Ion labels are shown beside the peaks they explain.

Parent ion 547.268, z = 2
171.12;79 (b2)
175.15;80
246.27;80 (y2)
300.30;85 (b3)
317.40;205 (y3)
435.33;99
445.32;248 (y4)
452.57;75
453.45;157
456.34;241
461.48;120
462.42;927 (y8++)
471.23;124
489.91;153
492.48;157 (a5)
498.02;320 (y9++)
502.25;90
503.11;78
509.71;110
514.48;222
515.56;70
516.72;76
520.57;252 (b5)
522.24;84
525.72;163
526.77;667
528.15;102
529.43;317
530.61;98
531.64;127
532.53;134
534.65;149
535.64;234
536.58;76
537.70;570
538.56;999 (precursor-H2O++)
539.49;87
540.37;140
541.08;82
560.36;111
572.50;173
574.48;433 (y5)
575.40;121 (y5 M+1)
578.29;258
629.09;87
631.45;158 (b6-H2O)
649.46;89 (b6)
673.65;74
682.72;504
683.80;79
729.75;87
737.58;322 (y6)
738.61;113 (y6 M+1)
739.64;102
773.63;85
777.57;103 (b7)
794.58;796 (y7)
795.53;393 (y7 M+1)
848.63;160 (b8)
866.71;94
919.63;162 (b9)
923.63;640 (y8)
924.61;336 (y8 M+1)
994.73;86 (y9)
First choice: VAEGYEQAAR
P(correct): 0.99
Alternative assignments: none
Chemical formula: C46H72N14O17
Monoisotopic mass: 1092.5200 Da
Explained intensity: 53%
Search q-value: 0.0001
Observed mass: 1092.521 Da
Order not fixed by the main ion series: none

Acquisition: Taxon: Selaginella moellendorffii. Conditions of this sample: run type: fraction series; material: green tissue; extract: native protein extract, size exclusion chromatography; fraction: SEC fraction 20. The protease here was trypsin. Instrument = Orbitrap Fusion Lumos. The fragment scans are low resolution (about ±0.5 m/z).